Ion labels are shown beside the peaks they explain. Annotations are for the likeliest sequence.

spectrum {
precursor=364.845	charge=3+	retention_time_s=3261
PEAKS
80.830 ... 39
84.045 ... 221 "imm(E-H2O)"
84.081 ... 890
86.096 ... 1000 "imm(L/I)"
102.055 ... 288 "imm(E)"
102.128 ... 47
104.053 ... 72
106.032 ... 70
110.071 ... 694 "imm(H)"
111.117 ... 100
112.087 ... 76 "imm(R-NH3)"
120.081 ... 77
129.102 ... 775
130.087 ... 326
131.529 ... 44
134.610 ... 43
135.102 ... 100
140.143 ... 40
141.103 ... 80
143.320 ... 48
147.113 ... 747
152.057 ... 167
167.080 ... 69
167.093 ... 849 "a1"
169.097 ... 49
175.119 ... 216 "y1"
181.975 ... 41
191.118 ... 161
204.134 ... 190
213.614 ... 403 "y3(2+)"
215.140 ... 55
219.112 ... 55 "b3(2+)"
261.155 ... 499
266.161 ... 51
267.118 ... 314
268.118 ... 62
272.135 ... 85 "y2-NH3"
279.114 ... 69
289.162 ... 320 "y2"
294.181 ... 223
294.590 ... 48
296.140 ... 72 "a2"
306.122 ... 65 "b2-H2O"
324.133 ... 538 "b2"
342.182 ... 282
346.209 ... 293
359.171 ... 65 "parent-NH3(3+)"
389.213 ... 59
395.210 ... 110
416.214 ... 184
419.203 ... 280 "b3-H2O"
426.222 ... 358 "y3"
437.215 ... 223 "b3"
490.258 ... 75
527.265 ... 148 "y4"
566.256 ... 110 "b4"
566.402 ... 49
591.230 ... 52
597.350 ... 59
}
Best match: H[Carbamidomethyl]ELETHNR
Posterior probability: 35%
Alternatives: [Carbamidomethyl]-HELETHNR 20%; HE[Carbamidomethyl]LETHNR 20%
The fragments leave the site open.
Measured neutral mass: 1091.513 Da

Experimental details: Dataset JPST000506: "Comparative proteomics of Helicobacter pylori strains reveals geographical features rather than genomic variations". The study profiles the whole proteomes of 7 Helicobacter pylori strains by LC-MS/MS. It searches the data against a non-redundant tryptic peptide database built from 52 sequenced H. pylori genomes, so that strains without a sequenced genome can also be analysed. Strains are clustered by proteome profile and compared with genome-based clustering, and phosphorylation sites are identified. Conditions of this sample: organism: Helicobacter pylori. Enzyme used for proteolysis: trypsin.